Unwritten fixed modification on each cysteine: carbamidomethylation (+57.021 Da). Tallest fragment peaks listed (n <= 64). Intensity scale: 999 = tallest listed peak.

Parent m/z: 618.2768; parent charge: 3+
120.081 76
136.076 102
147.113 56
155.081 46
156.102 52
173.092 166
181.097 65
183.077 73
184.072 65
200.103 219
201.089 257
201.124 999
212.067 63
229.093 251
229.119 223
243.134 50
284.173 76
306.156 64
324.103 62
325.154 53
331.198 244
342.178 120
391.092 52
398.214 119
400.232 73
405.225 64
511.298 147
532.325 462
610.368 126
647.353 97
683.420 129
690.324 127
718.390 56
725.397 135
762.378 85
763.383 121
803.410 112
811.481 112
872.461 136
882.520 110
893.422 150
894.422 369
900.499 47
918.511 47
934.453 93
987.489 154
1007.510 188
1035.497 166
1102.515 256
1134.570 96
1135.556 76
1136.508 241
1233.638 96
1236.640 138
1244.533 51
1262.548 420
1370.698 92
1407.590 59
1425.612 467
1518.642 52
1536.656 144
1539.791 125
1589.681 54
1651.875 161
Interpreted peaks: {"147.113": "y1 +K", "284.173": "y2 +H", "398.214": "y3 +N", "511.298": "y4 +L", "610.368": "y5 +V", "725.397": "y6 +D", "872.461": "y7 +F", "987.489": "y8 +D", "1102.515": "y9 +D", "1262.548": "y10 +C", "1425.612": "y11 +Y", "229.119": "b2 +DI", "1244.533": "y10-H2O", "1407.590": "y11-H2O", "1536.656": "y12-NH3", "201.124": "a2", "391.092": "internal CDD", "120.081": "imm(F)", "136.076": "imm(Y)"}
Candidate: DIAQYCDDFDVLNHK
Probability correct: 99%
Competing matches: -
PTMs: only the fixed ones; Formula: C80H117N21O28S; Precursor error: -0.6 ppm; Matched intensity: 40%; Bonds covered: 12 of 14; Protein: Ubiquitin-like domain-containing CTD phosphatase 1 (LOC113498953, A0A7E5W461); Taxon: Trichoplusia ni; Observed mass: 1851.809 Da

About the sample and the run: The study's record names Spodoptera frugiperda and Trichoplusia ni. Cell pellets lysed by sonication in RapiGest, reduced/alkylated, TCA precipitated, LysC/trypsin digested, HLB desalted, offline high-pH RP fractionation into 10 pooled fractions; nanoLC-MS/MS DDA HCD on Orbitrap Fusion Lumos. Conditions of this sample: strain: High Five; material: cells; extract: tryptic peptides, high pH reversed-phase prefractionated; method: MaxQuant Andromeda peak list, HCD FTMS. Proteolysis: trypsin. These are deconvoluted peaks, so an ion of higher charge, the precursor included, can appear at its 1+ m/z.